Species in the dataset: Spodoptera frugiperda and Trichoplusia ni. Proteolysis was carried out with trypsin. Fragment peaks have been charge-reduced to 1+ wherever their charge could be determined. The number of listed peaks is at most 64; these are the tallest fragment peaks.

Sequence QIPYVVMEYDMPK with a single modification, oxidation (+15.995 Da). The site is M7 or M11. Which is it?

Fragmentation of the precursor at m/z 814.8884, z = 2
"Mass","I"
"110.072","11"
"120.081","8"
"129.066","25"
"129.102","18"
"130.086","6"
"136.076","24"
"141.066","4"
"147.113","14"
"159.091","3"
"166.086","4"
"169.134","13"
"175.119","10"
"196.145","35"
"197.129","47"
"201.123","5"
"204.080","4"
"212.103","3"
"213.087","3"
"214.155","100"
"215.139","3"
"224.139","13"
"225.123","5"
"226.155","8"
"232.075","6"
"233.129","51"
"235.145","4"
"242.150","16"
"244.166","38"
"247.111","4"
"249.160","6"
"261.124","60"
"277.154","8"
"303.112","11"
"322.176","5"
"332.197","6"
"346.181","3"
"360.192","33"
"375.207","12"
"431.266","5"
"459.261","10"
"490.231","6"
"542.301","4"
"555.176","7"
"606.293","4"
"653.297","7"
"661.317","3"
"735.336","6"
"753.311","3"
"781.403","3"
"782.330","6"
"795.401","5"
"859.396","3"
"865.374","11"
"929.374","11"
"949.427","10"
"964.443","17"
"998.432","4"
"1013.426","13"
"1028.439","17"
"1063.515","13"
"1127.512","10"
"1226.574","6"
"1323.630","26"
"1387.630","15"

The modification is located at M7, i.e. QIPYVVM(+15.99)EYDMPK. Putting the modification on M7 matches y3 at 375.207, y4 at 490.231 and y5 at 653.297; putting it on M11 does not.

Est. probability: 0.99
Ion assignments: 129.10 is y1-H2O, 130.09 is y1-NH3, 136.08 is imm(Y), 147.11 is y1, 214.16 is a2, 224.14 is b2-H2O, 225.12 is b2-NH3, 226.16 is y2-H2O, 242.15 is b2, 244.17 is y2, 322.18 is b3-NH3, 346.18 is internal VVM(+15.99), 360.19 is internal PYV, 375.21 is y3, 459.26 is internal PYVV, 490.23 is y4, 555.18 is internal M(+15.99)EYD, 606.29 is internal PYVVM(+15.99), 653.30 is y5, 735.34 is internal PYVVM(+15.99)E, 865.37 is y7-CH4SO, 929.37 is y7, 964.44 is y8-CH4SO, 1028.44 is y8, 1063.52 is y9-CH4SO, 1127.51 is y9, 1226.57 is y10-CH4SO, 1323.63 is y11-CH4SO, 1387.63 is y11